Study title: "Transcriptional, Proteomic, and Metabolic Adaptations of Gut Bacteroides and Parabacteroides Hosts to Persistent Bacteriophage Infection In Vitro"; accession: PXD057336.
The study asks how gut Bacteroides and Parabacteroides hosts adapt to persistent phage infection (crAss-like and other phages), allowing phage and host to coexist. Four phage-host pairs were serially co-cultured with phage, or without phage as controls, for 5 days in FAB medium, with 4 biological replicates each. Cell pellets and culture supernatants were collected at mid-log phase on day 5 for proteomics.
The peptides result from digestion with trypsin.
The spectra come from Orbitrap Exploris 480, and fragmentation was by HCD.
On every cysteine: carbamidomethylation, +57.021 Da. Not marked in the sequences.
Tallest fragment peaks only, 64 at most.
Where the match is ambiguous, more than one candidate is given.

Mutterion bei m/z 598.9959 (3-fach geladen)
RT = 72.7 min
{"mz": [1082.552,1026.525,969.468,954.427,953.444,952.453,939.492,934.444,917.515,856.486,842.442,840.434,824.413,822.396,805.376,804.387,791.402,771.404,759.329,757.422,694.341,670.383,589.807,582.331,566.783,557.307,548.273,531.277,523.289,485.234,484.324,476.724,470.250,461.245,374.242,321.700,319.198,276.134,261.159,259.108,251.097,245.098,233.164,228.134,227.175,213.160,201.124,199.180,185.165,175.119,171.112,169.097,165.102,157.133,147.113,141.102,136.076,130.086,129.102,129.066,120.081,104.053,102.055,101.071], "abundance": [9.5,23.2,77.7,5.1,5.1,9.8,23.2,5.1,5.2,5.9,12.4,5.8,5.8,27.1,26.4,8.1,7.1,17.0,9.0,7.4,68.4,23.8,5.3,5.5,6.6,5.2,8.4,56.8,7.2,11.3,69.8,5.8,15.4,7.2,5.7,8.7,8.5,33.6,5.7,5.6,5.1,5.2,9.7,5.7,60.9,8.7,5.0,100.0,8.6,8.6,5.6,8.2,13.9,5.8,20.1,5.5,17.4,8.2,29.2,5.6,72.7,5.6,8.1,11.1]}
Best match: VNKTNIVSPATFFSAAK (99%)
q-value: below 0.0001 | Neutral mass: 1793.966 Da | Order not shown by the fragments: V1-N5, T11-F12, F13-A16
Peak identities:
120.081 → Imm-F
129.102 → y1-H2O
130.086 → y1-NH3
147.113 → y1
201.124 → y2-NH3
461.245 → y9-H2O(2+)
470.250 → y9(2+)
523.289 → y5
557.307 → b5
670.383 → b6
771.404 → y7
842.442 → y8
856.486 → b8
939.492 → y9
1026.525 → y10
Probably mixed in: LLFQYPDATK (2+, m/z 598.32): b2 227.175, y3 319.198, b3 374.242, y5 531.277, y6 694.341, y7 822.396, y8 969.468, y9 1082.552